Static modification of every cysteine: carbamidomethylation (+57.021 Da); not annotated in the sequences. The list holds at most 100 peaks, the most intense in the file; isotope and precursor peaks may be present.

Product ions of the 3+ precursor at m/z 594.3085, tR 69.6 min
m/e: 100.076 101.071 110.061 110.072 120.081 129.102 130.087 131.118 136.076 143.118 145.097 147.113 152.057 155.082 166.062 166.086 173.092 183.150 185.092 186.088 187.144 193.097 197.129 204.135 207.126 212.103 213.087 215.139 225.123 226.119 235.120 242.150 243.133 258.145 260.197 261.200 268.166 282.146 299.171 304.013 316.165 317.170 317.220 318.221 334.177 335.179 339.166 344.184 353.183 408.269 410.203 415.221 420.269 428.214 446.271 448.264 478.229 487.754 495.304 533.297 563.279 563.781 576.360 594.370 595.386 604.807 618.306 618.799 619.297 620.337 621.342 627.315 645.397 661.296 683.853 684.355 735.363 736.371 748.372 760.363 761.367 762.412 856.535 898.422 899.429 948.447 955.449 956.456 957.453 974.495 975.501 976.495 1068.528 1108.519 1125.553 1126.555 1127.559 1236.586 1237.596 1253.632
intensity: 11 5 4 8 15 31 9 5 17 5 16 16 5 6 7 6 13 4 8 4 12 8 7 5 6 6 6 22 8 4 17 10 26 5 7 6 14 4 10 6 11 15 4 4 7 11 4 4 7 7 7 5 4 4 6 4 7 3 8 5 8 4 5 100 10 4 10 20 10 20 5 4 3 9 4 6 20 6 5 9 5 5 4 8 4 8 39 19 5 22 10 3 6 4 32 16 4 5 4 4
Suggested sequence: ATLEIQGLGYDSSGNKK (99%)
Mods: none
Chemical formula: C76H125N21O28
Calculated monoisotopic mass: 1779.9003 Da
Backbone bonds with an ion: 13 of 16
Taxon: Helicobacter cinaedi
Residues the ladder does not order: A1-T2, G14-K16
Identified fragments: 147.113 -> y1; 446.271 -> y4; 533.297 -> y5; 620.337 -> y6; 735.363 -> y7; 898.422 -> y8; 955.449 -> y9; 478.229 -> y9++; 1068.528 -> y10; 1125.553 -> y11; 563.279 -> y11++; 627.315 -> y12++; 683.853 -> y13++; 748.372 -> y14++; 173.092 -> b2; 415.221 -> b4; 129.102 -> y1-H2O; 130.087 -> y1-NH3; 1108.519 -> y11-NH3; 1236.586 -> y12-NH3; 618.306 -> y12-H2O++; 618.799 -> y12-NH3++; 155.082 -> b2-H2O; 268.166 -> b3-H2O; 145.097 -> a2; 299.171 -> int. IQG; 334.177 -> int. LGY; 344.184 -> int. TLE; 428.214 -> int. EIQG; 101.071 -> Imm-Q; 136.076 -> Imm-Y; 563.781 -> y11++ M+1; 619.297 -> y12-NH3++ M+1; 621.342 -> y6 M+1; 684.355 -> y13++ M+1; 736.371 -> y7 M+1; 899.429 -> y8 M+1; 956.456 -> y9 M+1; 957.453 -> y9 M+2; 1126.555 -> y11 M+1; 1127.559 -> y11 M+2; 1237.596 -> y12-NH3 M+1

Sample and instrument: Derived from Helicobacter cinaedi CCUG 18818 = ATCC BAA-847. The sample: strain: ATCC BAA-847. For digestion, trypsin was used. The data come from Q Exactive HF.